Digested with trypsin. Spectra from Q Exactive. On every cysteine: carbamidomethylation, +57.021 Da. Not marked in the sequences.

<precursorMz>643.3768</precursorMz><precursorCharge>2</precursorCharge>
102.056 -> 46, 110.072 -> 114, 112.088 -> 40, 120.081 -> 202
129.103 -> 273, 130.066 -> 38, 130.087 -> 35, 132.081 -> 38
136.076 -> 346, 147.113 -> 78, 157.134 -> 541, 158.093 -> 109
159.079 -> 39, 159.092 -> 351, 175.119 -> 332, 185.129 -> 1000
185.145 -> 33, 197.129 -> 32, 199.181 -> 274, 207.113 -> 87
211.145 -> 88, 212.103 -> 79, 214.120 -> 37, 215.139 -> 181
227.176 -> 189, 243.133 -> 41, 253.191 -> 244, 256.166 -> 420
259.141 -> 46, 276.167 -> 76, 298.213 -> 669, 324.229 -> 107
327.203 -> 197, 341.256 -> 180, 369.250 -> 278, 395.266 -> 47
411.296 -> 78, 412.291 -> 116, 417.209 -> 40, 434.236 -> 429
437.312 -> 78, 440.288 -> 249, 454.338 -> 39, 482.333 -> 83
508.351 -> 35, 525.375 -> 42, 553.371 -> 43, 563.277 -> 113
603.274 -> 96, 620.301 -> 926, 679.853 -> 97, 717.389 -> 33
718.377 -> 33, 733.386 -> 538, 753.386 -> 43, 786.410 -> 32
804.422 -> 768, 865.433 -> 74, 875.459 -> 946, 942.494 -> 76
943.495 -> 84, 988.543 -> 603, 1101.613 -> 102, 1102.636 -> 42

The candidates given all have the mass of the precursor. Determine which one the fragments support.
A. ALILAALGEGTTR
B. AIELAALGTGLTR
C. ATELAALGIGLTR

Final answer: A, ALILAALGEGTTR.

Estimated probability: 99%
Labelled peaks: 102.056 immonium E; 112.088 immonium R-17; 157.134 a2; 158.093 y1-17; 175.119 y1; 185.129 b2; 199.181 LI-28 internal; 227.176 LI internal; 256.166 LAA internal; 259.141 y2-17; 276.167 y2; 298.213 b3; 369.250 ILAA internal; 411.296 b4; 417.209 y4-17; 434.236 y4; 454.338 a5; 482.333 b5; 525.375 a6; 553.371 b6; 563.277 y5; 603.274 y6-17; 620.301 y6; 733.386 y7; 786.410 y8-18; 804.422 y8; 875.459 y9; 988.543 y10